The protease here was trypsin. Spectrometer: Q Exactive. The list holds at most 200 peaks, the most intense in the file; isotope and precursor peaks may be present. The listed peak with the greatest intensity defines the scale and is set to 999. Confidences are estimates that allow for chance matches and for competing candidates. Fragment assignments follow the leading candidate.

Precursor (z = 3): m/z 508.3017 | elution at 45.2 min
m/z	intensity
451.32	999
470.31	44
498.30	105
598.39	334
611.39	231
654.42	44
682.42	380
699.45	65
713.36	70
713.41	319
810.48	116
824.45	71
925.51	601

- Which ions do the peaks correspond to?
  451.32 y1, 598.39 y2, 713.41 y3, 498.30 b4, 611.39 b5, 682.42 b6, 810.48 b7, 925.51 b8, 824.45 y4-NH3, 470.31 a4

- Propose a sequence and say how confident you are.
  LVREIAQDFK(+304.21)
Chance of being right: 0.99